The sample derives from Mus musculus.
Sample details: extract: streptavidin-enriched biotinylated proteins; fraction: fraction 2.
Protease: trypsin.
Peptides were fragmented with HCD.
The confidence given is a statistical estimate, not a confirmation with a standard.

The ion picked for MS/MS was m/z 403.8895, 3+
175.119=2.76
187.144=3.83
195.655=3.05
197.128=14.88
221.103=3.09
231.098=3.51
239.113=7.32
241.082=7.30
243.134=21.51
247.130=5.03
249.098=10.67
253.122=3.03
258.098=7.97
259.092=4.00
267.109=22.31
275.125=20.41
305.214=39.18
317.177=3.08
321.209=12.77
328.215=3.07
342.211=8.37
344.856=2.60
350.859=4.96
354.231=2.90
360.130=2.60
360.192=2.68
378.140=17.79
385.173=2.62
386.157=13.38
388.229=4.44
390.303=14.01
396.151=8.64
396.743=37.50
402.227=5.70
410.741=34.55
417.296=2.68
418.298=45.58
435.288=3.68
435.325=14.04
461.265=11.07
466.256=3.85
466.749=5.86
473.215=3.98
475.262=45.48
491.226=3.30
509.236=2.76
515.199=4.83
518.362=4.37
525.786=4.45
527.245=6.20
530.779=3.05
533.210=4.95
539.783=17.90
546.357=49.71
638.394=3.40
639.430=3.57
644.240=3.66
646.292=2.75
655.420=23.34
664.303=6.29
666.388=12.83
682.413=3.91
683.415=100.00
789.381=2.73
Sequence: (+304.21)-LQHHEEL [confident, 99%]
Formula: C47[13C]7H85N13[15N]2O16
Calculated mass: 1208.6474 Da
Precursor mass error: -0.6 ppm
Explained intensity: 74%
Cleavages seen: 6 of 6
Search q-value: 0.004
From protein: ATP-dependent 6-phosphofructokinase, platelet type (Pfkp, Q9WUA3)
Protein's organism: Mus musculus
Observed mass: 1208.647 Da
Peptide ends: one end was not made by the enzyme
Matched peaks: 527.25: y4, 664.30: y5, 418.30: b1, 546.36: b2, 683.42: b3, 342.21: b3^2+, 410.74: b4^2+, 475.26: b5^2+, 539.78: b6^2+, 243.13: y2-H2O, 509.24: y4-H2O, 646.29: y5-H2O, 666.39: b3-NH3, 402.23: b4-NH3^2+, 466.26: b5-H2O^2+, 466.75: b5-NH3^2+, 530.78: b6-H2O^2+, 390.30: a1, 518.36: a2, 655.42: a3, 231.10: int. EE-CO, 239.11: int. HE-CO, 241.08: int. EE-H2O, 247.13: int. HH-CO, 249.10: int. HE-H2O, 259.09: int. EE, 267.11: int. HE, 275.13: int. HH, 378.14: int. HEE-H2O, 396.15: int. HEE, 533.21: int. HHEE, 305.21: whole tag